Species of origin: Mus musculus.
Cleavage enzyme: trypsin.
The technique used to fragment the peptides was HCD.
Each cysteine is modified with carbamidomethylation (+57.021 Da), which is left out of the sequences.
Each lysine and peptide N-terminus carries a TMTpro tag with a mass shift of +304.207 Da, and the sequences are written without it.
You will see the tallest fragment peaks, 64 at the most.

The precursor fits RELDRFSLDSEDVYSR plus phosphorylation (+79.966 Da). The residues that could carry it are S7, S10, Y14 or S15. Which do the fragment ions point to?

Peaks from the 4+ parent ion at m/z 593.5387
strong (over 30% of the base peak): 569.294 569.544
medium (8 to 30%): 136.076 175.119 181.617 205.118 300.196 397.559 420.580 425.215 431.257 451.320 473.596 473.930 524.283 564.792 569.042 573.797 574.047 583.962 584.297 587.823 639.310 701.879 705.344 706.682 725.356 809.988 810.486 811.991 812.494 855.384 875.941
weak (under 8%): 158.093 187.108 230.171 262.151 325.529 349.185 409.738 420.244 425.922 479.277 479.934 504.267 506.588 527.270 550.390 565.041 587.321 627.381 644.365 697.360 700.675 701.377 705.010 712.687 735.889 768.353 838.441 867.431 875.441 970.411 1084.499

With the modification on S7 there is a fit to y7 at 855.384 and y8 at 970.411; with it on S10 there is not. When tested against y3 at 425.215, y4 at 524.283 and y5 at 639.310, the placement at S7 holds and the placement at Y14 does not. A modification at S7 accounts for y3 at 425.215, y4 at 524.283 and y5 at 639.310, whereas one at S15 does not. The modification is assigned to S7: RELDRFS(+79.97)LDSEDVYSR.

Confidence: confident
Fragment annotation: Y immonium at 136.076 | y1-NH3 at 158.093 | y1 at 175.119 | y2 at 262.151 | b5^3 at 325.529 | b4^2 at 409.738 | y3 at 425.215 | b5-NH3^2 at 479.277 | y4 at 524.283 | prec-H3PO4^4 at 569.042 | y5 at 639.310 | y6 at 768.353 | y7 at 855.384 | b12-H3PO4^2 at 875.441 | y8 at 970.411